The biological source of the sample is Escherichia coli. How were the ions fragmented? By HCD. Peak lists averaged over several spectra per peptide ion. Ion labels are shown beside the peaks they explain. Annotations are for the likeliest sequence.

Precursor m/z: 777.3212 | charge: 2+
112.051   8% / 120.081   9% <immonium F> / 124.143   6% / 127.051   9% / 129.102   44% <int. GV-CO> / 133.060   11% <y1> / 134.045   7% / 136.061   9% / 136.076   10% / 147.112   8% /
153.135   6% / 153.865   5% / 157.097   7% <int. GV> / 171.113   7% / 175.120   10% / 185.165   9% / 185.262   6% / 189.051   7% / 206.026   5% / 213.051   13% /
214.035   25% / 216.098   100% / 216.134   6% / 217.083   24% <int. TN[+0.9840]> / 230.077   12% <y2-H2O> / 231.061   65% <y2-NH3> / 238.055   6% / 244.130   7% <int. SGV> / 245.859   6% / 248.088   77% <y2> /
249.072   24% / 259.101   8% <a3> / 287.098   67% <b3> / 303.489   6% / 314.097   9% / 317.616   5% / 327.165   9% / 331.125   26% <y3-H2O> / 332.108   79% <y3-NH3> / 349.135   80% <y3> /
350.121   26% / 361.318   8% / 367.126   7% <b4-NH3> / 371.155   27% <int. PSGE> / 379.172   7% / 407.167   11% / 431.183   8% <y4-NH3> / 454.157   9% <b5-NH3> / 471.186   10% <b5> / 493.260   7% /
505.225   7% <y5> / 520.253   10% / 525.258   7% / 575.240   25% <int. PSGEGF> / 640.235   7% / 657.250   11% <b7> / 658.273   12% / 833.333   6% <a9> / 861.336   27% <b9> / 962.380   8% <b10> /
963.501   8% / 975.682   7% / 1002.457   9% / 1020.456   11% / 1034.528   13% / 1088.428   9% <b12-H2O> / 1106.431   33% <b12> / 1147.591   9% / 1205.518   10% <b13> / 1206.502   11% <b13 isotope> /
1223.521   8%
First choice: N[+0.9840]GNPSGEGFTSGVTN[+0.9840]N
How sure: about even
Also possible: NGN[+0.9840]PSGEGFTSGVTN[+0.9840]N (less likely); N[+0.9840]GNPSGEGFTSGVTNN[+0.9840] (less likely); NGN[+0.9840]PSGEGFTSGVTNN[+0.9840] (less likely)
Positional isomers that this scan does not fully resolve.
Protein match: Outer membrane porin C (ompC, P06996)
Position in protein: 174-189